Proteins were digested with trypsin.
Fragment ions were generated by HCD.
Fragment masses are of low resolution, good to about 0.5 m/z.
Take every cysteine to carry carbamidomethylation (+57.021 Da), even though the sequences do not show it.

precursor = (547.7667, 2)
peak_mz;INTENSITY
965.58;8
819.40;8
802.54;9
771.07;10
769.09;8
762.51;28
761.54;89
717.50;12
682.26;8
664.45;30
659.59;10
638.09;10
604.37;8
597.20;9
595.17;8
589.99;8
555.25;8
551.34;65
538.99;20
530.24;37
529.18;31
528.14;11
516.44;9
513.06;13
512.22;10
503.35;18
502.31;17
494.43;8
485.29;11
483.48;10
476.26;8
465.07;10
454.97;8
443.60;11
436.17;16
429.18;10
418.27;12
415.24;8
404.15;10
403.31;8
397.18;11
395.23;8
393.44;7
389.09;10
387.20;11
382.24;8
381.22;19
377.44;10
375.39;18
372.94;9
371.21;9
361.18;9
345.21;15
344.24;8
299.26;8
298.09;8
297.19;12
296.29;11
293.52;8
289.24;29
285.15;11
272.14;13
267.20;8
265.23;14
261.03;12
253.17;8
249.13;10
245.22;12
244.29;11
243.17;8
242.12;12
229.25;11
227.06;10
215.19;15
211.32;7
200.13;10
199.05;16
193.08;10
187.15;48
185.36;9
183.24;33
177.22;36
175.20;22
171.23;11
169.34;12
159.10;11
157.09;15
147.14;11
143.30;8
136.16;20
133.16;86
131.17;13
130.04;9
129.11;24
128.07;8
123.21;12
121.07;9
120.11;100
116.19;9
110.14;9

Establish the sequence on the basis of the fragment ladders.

The precursor appears at m/z 547.7667 with charge 2+; its neutral mass is 1093.519 Da.

y series | from C-terminus | start H2O + H+ (19.018):
y1 175.20: +156.18 = R
y2 289.24: +114.04 = N
y3 404.15: +114.91 = D
y4 551.34: +147.19 = F
y5 664.45: +113.11 = L/I
y6 761.54: +97.09 = P
y8 965.58: +204.04 = a gap, perhaps F + G, or G + M(+15.99)
Subtracting the last y ion from MH+: 128.95 = E

Sequence with mass gaps: E<204.04>PLFDNR. L stands for leucine or isoleucine, which have the same mass.

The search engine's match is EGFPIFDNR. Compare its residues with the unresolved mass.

GF accounts for the 204.04 gap (calc. 204.090).
Peptide mass: 1093.519 Da (calculated).

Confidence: secure
Interpreted peaks:
120.11,imm. F
761.54,y6
551.34,y4
187.15,b2
664.45,y5
289.24,y2
762.51,y6+i
175.20,y1
538.99,parent-H2O²⁺
159.10,a2
387.20,y3-NH3
483.48,y8²⁺
404.15,y3
965.58,y8
267.20,y4-H2O²⁺
454.97,y7²⁺